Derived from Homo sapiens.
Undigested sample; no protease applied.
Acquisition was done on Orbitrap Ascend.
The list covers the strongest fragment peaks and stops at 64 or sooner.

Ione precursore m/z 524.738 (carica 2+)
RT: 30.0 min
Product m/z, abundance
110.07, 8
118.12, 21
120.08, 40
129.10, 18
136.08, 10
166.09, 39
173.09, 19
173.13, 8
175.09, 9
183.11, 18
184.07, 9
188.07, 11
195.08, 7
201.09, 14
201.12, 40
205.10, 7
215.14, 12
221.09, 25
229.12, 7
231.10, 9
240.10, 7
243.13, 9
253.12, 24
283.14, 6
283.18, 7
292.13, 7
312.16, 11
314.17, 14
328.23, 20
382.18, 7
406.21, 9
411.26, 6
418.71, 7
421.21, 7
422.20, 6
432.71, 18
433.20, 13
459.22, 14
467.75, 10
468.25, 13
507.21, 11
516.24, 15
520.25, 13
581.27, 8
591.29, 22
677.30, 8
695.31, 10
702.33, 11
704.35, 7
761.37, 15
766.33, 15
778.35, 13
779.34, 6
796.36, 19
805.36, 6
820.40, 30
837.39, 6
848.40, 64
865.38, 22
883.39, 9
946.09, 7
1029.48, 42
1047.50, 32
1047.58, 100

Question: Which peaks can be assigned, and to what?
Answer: y1 at 166.09; y2 at 253.12; b2 at 243.13; b5 at 581.27; b6 at 695.31; b7 at 796.36; b8 at 883.39; b6-H2O at 677.30; b7-H2O at 778.35; b7-NH3 at 779.34; b8-H2O at 865.38; b8-H2O(2+) at 433.20; a2 at 215.14; immonium H at 110.07; immonium F at 120.08

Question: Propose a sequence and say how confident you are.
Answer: IENHSNTSF, 0.99

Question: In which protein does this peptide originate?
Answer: Exocyst complex component 2 (EXOC2, Q96KP1), residues 172 to 180.